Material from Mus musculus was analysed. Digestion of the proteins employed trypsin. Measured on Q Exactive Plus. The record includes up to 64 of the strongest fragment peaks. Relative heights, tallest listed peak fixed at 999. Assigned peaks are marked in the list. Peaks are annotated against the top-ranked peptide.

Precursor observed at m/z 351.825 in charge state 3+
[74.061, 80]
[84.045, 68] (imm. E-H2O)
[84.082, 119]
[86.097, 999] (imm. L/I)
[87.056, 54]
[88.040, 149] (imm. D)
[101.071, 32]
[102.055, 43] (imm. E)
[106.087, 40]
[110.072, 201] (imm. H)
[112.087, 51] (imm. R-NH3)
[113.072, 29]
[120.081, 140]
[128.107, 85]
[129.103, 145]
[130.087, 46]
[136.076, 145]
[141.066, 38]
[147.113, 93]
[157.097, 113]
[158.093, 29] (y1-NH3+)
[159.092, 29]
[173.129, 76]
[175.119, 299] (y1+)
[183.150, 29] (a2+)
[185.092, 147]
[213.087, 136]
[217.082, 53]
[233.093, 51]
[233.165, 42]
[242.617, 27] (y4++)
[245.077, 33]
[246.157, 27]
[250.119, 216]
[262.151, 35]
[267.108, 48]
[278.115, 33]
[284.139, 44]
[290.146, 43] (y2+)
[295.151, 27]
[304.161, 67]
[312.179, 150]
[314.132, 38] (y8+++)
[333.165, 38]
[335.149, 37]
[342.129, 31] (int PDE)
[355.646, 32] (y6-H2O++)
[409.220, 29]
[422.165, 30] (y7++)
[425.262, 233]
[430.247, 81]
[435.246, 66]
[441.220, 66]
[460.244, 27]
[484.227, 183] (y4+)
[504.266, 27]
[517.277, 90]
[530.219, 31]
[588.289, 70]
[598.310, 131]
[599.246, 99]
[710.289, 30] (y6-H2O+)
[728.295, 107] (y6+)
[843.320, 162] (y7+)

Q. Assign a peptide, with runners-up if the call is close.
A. IPDEN[+0.9840]GHDR
Est. probability: 99%
Not ruled out: -